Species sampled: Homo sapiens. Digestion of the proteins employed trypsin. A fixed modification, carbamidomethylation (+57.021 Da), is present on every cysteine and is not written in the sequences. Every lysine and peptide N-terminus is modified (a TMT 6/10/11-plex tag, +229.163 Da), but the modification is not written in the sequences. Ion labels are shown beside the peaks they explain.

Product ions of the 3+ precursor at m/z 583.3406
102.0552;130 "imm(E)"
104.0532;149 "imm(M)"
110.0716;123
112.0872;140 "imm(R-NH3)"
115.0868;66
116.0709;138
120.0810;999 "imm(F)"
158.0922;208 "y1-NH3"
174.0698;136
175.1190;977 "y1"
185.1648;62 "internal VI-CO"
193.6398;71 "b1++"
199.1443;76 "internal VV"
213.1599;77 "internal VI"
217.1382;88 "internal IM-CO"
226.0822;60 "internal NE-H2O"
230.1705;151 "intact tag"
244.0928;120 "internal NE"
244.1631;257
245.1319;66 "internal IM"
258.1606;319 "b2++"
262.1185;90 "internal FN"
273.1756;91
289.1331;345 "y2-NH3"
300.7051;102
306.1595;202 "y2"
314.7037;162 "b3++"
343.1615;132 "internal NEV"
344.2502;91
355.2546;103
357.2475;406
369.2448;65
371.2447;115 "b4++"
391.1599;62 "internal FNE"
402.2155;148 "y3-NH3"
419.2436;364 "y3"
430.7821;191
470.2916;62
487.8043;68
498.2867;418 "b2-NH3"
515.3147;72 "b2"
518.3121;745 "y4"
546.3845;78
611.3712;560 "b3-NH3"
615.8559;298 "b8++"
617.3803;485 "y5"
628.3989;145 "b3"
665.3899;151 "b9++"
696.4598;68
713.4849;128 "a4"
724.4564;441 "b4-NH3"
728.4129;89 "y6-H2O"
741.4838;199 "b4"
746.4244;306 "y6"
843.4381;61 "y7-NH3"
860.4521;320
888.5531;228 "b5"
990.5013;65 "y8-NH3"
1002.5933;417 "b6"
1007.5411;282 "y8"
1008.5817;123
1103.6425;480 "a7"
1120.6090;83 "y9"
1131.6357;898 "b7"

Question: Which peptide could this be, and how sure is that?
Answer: {"RELLFNEVVIMR": "almost certain"}

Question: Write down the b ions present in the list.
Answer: b1, b2, b3, b4, b5, b6, b7, b8 and b9.

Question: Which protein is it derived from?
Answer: Serine/threonine-protein kinase PAK 4 (PAK4, O96013), residues 360 to 371; it is shared, with other genes numbering 2.

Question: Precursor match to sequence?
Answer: Expected m/z 583.3412; deviation -1.0 ppm.